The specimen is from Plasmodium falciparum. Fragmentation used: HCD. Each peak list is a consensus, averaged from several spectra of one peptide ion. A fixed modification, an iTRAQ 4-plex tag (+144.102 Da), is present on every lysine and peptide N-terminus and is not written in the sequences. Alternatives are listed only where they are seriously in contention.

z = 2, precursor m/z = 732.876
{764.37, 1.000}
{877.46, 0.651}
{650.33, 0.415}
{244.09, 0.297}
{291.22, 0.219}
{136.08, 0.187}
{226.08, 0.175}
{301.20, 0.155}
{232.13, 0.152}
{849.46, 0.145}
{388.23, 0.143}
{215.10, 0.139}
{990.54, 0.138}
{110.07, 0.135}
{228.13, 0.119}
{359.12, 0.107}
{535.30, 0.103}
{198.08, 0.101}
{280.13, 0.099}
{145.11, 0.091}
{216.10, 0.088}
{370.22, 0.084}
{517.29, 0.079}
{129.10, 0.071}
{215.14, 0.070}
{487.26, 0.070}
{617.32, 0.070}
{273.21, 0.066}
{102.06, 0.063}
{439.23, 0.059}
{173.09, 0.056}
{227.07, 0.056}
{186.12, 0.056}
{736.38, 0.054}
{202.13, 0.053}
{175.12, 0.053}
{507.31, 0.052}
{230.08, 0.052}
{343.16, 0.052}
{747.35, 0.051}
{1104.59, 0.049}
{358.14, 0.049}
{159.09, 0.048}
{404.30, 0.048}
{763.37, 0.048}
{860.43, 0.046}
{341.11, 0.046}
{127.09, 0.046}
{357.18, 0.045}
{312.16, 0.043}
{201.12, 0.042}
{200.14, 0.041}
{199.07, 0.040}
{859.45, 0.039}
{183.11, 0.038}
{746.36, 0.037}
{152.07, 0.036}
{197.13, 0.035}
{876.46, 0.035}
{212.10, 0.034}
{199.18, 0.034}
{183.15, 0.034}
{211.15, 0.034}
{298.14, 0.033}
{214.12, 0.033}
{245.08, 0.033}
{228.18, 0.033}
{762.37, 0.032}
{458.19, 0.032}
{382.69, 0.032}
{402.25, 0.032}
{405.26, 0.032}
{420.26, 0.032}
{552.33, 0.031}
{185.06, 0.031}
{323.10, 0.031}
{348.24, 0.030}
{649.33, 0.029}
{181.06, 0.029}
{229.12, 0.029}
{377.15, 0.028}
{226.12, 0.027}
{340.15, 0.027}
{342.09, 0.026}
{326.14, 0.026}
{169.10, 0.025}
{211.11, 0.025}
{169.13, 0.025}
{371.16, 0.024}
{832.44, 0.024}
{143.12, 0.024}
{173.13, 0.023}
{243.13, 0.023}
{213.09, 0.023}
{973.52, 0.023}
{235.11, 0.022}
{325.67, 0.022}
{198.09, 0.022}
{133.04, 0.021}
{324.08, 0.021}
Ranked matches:
- GVSFDNLLNENV - near certain, 99%
Molecular formula: C61[13C]3H101N16[15N]O22
Theoretical neutral mass: 1463.7378 Da
Intensity explained: 62%
Backbone bonds with an ion: 10 of 11
Peak identities: 764.37 b6; 877.46 b7; 650.33 b5; 244.09 internal NE; 226.08 internal NE-H2O; 301.20 b2; 232.13 y2; 849.46 a7; 388.23 b3; 215.10 y2-NH3; 990.54 b8; 228.13 internal NL; 535.30 b4; 145.11 cleaved tag; 216.10 internal NE-CO; 370.22 b3-H2O; 517.29 b4-H2O; 273.21 a2; 102.06 imm(E); 736.38 a6; 202.13 b1; 507.31 a4; 230.08 internal DN; 343.16 y3-H2O; 747.35 b6-NH3; 1104.59 b9; 358.14 internal NEN; 860.43 b7-NH3; 357.18 internal LNE; 200.14 internal NL-CO; 859.45 b7-H2O; 746.36 b6-H2O; 214.12 y2-H2O; 458.19 y4-NH3; 377.15 internal FDN; 973.52 b8-NH3; 235.11 internal SF